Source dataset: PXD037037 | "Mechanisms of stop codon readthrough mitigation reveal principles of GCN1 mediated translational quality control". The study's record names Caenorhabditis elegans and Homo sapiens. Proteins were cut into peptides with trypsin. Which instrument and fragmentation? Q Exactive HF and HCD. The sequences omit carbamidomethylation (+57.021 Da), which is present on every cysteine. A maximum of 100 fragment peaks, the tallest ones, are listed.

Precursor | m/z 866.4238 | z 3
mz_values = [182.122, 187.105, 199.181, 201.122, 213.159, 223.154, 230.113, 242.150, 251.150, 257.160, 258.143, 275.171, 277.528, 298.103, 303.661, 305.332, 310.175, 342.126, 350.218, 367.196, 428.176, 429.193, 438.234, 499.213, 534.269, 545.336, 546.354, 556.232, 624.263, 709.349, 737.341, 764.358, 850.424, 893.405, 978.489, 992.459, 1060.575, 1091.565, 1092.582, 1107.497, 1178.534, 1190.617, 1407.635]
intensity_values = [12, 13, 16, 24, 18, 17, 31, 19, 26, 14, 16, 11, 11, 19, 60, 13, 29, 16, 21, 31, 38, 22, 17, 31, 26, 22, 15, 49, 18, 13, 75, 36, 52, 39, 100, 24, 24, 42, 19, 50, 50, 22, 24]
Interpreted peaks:
- 275.171: y2
- 534.269: y4
- 764.358: y6
- 893.405: y7
- 992.459: y8
- 1107.497: y9
- 1178.534: y10
- 1407.635: y12
- 251.150: b2
- 624.263: b5
- 737.341: b6
- 850.424: b7
- 978.489: b8
- 1091.565: b9
- 257.160: y2-H2O
- 258.143: y2-NH3
- 223.154: a2
- 709.349: a6
- 201.122: VT internal
- 213.159: LV internal
- 230.113: TQ internal
- 242.150: LQ internal
Possible identities:
1. LHEDELLQLVTQADVETEMQQK | 90%
PTMs: none
Calculated monoisotopic mass: 2596.2690 Da
Share of listed intensity explained: 59%
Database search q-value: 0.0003
Protein match: Golgin subfamily B member 1 (GOLGB1, Q14789)
Organism: Homo sapiens
Order taken from the database: L1-H2, E3-E5, T11-Q12, T17-E18, M19-Q20, Q21-K22